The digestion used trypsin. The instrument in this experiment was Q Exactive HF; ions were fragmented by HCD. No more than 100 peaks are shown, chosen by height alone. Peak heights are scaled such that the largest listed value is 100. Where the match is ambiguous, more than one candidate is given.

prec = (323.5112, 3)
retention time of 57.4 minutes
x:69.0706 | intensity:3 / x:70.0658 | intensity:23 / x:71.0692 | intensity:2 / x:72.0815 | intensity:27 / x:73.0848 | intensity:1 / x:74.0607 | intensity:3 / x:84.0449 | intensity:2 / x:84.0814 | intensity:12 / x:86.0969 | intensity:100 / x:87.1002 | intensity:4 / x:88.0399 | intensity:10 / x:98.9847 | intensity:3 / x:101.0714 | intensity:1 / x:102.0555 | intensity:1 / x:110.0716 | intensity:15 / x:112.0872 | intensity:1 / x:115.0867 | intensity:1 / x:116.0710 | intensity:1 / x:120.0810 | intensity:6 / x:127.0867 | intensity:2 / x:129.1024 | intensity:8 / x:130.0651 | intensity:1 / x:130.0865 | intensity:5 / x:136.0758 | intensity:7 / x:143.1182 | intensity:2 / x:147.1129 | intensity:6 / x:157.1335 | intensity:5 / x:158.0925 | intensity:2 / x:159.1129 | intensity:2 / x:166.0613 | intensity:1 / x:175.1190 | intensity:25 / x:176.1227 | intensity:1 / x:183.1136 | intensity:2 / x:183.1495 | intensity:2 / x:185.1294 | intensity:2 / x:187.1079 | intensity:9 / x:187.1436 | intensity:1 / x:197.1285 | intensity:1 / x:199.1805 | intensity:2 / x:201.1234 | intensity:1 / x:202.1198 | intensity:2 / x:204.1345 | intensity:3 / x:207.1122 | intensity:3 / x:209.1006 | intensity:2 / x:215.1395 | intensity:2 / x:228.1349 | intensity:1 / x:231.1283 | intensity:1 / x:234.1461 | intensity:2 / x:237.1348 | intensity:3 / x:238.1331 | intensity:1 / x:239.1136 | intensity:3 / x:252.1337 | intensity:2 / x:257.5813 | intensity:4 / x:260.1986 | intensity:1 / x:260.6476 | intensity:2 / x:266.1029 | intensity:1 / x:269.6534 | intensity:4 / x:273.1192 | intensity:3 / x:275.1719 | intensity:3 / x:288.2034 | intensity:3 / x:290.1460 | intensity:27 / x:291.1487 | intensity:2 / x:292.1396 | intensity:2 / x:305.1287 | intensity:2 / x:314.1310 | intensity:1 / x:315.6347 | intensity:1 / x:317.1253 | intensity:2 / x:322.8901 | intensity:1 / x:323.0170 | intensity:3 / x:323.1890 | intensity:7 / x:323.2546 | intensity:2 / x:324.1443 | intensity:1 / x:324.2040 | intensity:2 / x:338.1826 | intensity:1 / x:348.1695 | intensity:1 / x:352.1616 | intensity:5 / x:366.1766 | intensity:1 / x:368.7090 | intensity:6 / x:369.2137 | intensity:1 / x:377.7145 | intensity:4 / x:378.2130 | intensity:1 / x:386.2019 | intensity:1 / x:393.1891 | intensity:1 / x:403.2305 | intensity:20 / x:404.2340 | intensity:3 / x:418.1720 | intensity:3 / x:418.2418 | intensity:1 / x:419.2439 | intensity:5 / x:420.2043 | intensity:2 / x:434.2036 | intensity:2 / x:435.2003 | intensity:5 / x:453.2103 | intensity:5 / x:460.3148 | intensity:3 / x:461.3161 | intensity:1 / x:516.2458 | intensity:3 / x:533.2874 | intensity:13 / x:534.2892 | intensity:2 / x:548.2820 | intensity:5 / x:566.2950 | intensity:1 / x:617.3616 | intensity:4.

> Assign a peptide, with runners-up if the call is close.
1. DVHTLLDR	99%

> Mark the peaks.
86.0969  immonium L/I
72.0815  immonium V
290.1460  y_2
175.1190  y_1
403.2305  y_3
110.0716  immonium H
88.0399  a_1
187.1079  a_2
368.7090  y_6-H2O++
453.2103  b_4
548.2820  b_5-H2O
352.1616  b_3
435.2003  b_4-H2O
617.3616  y_5
87.1002  immonium L/I M+1
377.7145  y_6++
273.1192  y_2-NH3
74.0607  immonium T
239.1136  internal HT
237.1348  internal VH
404.2340  y_3 M+1
158.0925  y_1-NH3
291.1487  y_2 M+1
215.1395  internal TL
202.1198  y_3++
112.0872  immonium R-NH3
197.1285  internal TL-H2O
187.1436  internal TL-CO
369.2137  y_6-H2O++ M+1
418.2418  y_7-H2O++
566.2950  b_5
176.1227  y_1 M+1
378.2130  y_6++ M+1
73.0848  immonium V M+1
386.2019  y_3-NH3
338.1826  internal VHT

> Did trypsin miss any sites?
None.

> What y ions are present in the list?
y1, y2, y3, y5 and y6.

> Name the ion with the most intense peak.
The ion observed at m/z 86.0969 is immonium L/I. It represents the immonium ion of leucine or isoleucine.